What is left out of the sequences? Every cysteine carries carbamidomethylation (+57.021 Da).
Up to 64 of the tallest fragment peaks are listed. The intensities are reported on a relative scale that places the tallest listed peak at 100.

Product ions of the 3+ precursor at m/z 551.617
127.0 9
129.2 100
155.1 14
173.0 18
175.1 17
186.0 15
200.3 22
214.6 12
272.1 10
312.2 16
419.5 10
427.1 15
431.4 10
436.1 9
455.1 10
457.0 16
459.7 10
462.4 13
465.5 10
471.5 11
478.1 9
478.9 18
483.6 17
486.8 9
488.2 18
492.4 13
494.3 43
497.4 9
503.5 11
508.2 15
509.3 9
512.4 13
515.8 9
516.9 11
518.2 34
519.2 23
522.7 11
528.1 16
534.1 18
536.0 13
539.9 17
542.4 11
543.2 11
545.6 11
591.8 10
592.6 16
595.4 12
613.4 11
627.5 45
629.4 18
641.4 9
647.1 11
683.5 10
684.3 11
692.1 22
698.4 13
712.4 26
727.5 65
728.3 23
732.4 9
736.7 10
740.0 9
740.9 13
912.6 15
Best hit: AKAEAAAKAEAEAEHR
ID confidence: 0.99
Calculated mass: 1651.8278 Da | Intensity explained: 30% | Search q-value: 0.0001 | Precursor neutral mass: 1651.829 Da
Peak identities: y14^2 727.5 | y12^2 627.5 | y6 712.4 | b2 200.3 | y13^2 692.1 | y1 175.1 | y8^2 457.0 | y2 312.2 | y8 912.6 | y4 512.4 | b7-H2O 595.4 | b7 613.4 | b6 542.4 | y11^2 591.8 | b15^2 740.0 | y5 641.4

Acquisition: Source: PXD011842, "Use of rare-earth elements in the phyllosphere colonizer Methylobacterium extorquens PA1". Sample species: Methylorubrum extorquens PA1. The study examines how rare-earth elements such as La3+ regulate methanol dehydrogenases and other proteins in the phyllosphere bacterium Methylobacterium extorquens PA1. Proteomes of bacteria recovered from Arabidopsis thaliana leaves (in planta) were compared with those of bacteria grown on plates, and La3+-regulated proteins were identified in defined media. The sample: strain: PA1; material: bacterial cells. The peptides come from proteins digested with trypsin. For these measurements the instrument was Orbitrap Fusion and fragmentation was done by HCD. Fragment m/z values are accurate only to about 0.5.